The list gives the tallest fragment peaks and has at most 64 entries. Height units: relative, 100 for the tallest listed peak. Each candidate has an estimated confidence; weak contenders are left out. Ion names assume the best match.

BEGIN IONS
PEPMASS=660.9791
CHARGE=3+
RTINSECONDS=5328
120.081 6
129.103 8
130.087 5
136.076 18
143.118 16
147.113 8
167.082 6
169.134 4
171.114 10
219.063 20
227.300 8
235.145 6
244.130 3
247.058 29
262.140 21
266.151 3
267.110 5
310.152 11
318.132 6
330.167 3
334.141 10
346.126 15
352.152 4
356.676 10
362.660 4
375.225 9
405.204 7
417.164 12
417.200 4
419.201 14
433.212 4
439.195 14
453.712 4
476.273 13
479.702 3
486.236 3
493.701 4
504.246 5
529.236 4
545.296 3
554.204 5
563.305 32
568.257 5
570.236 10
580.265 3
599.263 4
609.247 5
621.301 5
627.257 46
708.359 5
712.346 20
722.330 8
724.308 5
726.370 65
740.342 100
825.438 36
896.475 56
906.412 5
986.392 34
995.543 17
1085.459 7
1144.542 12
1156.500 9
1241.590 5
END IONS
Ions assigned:
| m/z | ion |
|---|---|
| 129.103 | y1-18 |
| 130.087 | y1-17 |
| 136.076 | imm(Y) |
| 143.118 | internal-GI-28 |
| 147.113 | y1 |
| 171.114 | internal-GI |
| 219.063 | internal-PC[Methylthio]-28 |
| 244.130 | y2-18 |
| 247.058 | internal-PC[Methylthio] |
| 262.140 | y2 |
| 267.110 | internal-HE |
| 310.152 | b3 |
| 330.167 | internal-TID |
| 334.141 | internal-YST-18 |
| 346.126 | internal-PC[Methylthio]V |
| 352.152 | internal-YST |
| 375.225 | y3 |
| 417.164 | internal-GIPC[Methylthio] |
| 417.200 | internal-STID |
| 419.201 | b8^2 |
| 439.195 | b4 |
| 476.273 | y4 |
| 493.701 | b9^2 |
| 545.296 | y5-18 |
| 563.305 | y5 |
| 570.236 | b5 |
| 599.263 | a6 |
| 609.247 | b6-18 |
| 621.301 | y11^2 |
| 627.257 | b6 |
| 708.359 | y6-18 |
| 712.346 | a7 |
| 722.330 | b7-18 |
| 726.370 | y6 |
| 740.342 | b7 |
| 825.438 | y7 |
| 896.475 | y8 |
| 986.392 | b9 |
| 995.543 | y9 |
| 1085.459 | b10 |
| 1144.542 | y10 |
| 1156.500 | b11 |
| 1241.590 | y11 |
Sequence: TAHEMGIPC[Methylthio]VAVYSTIDK
Probability correct: 0.99
Modifications: methylthio (MMTS) blocking on C9; Precursor mass error: -0.0 ppm

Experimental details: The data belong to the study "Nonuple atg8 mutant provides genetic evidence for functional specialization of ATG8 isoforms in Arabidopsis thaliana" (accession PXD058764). Sampled organism(s): Arabidopsis thaliana. Conditions of this sample: strain: Col-0; material: seedlings, 7-day-old; extract: streptavidin pull-down of biotinylated proteins, on-bead trypsin digest. Cleavage enzyme: trypsin. Precursors were fragmented using HCD; instrument: Orbitrap Exploris 480.